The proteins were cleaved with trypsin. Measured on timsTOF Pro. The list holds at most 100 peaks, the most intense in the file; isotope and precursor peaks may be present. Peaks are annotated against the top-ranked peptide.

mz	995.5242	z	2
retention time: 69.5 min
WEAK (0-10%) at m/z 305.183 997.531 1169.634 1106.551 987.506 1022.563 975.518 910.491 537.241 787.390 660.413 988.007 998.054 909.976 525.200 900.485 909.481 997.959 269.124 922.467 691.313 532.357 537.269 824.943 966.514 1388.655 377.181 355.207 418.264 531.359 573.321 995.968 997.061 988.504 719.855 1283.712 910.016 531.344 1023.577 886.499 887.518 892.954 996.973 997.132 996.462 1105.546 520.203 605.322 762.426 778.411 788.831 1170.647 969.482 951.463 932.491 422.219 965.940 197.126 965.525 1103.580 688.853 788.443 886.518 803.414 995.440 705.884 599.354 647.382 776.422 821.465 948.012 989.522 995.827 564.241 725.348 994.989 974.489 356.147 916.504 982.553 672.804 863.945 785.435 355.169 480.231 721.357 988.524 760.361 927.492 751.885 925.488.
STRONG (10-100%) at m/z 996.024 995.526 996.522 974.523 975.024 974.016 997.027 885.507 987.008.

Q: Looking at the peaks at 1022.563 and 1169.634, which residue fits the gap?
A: Spacing 147.071 -> phenylalanine (F), residue mass 147.068.

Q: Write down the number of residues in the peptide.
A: Residue count: 17.

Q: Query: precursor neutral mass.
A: It comes to 1989.034 Da, via (m/z − 1.00728) × 2.

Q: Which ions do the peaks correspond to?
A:
- 305.183: y3
- 418.264: y4
- 531.344: y5
- 691.313: b6-17
- 721.357: b12-18^2
- 788.443: y7
- 803.414: b7-18
- 885.507: y8
- 886.518: y8 isotope
- 916.504: y15^2
- 922.467: b16^2
- 951.463: b8-17
- 987.008: precursor-17^2
- 987.506: precursor-17^2 isotope
- 988.007: precursor-17^2 2nd isotope
- 988.504: precursor-17^2 3rd isotope
- 995.526: precursor^2
- 996.024: precursor^2 isotope
- 996.522: precursor^2 2nd isotope
- 997.027: precursor^2 3rd isotope
- 1022.563: y9
- 1105.546: b9
- 1169.634: y10
- 1170.647: y10 isotope

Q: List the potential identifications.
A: TGTYRQ[Deamidated]LFHPEQLITGK (probable)

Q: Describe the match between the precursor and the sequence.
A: The m/z should be 995.5233 in theory, so the error is +0.9 ppm.